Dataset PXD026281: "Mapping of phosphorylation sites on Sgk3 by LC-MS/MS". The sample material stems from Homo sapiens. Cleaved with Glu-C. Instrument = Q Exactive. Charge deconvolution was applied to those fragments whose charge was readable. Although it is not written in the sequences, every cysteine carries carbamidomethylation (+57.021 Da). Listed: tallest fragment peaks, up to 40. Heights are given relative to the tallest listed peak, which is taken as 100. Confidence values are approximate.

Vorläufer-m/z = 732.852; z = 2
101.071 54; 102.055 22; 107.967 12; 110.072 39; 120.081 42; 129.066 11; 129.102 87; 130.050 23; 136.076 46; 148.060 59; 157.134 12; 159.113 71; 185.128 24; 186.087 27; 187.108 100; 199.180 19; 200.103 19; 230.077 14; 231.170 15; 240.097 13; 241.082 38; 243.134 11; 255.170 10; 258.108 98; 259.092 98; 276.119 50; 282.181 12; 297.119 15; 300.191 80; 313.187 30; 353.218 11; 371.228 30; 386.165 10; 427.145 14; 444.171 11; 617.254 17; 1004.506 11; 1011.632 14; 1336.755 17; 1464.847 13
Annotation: [(148.06, "y1 +E"), (276.12, "y2 +Q"), (187.11, "b2 +SV"), (300.19, "b3 +L"), (371.23, "b4 +A"), (1004.51, "b9"), (130.05, "y1-H2O"), (258.11, "y2-H2O"), (259.09, "y2-NH3"), (386.17, "y3-H2O"), (444.17, "y4-NH3"), (282.18, "b3-H2O"), (353.22, "b4-H2O"), (159.11, "a2"), (157.13, "internal LA-CO"), (185.13, "internal LA"), (186.09, "internal GQ"), (200.10, "internal AQ"), (230.08, "internal DN"), (313.19, "internal LAQ"), (101.07, "Imm-Q"), (102.06, "Imm-E"), (136.08, "Imm-Y")]
Proposed sequence: SVLAQLDNYGQQE
ID confidence: 0.99
PTMs: none
Elemental formula: C62H97N17O24
Calculated monoisotopic mass: 1463.6892 Da
Protein match: Glycine--tRNA ligase (GARS1, P41250)
Residues: 241-253
Taxon: Homo sapiens
Measured neutral mass: 1463.689 Da